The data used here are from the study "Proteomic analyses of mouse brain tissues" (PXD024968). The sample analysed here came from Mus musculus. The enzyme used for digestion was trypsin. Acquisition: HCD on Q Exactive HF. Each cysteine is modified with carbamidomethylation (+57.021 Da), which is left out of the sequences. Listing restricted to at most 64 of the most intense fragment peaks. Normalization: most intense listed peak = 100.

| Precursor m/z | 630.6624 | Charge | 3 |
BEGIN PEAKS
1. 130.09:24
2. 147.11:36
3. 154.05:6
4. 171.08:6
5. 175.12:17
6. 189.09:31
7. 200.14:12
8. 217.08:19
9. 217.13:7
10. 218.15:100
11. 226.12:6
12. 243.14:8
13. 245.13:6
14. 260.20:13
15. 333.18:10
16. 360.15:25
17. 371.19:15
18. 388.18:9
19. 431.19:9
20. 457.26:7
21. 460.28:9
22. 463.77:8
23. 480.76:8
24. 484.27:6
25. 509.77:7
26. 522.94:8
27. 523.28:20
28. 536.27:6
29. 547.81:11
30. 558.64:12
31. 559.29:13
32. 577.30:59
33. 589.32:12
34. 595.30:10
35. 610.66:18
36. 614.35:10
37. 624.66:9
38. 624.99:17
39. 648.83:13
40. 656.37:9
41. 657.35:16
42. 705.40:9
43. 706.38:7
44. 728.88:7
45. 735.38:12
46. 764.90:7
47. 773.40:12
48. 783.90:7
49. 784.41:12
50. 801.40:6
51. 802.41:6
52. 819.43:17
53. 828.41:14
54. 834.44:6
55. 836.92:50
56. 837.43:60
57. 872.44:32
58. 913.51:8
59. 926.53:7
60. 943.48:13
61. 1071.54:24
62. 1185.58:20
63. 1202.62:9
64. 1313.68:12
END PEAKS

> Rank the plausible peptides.
1. SEKERIEAQNKPFDAK (confident, 99%)

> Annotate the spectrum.
130.09 -> y1-NH3; 147.11 -> y1; 189.09 -> a2; 200.14 -> y2-H2O; 217.08 -> b2; 217.13 -> int. PF-CO; 218.15 -> y2; 243.14 -> int. NK; 245.13 -> int. PF; 333.18 -> y3; 360.15 -> int. PFD; 431.19 -> int. PFDA; 509.77 -> y9 2+; 536.27 -> b9 2+; 558.64 -> y14 3+; 559.29 -> y5-H2O; 577.30 -> y5; 624.66 -> p-H2O 3+; 624.99 -> p-NH3 3+; 648.83 -> b11-NH3 2+; 657.35 -> b11 2+; 705.40 -> y6; 764.90 -> y13-NH3 2+; 773.40 -> y13 2+; 802.41 -> y7-NH3; 819.43 -> y7; 828.41 -> b14-NH3 2+; 836.92 -> b14 2+; 872.44 -> b7; 943.48 -> b8; 1071.54 -> b9; 1185.58 -> b10; 1313.68 -> b11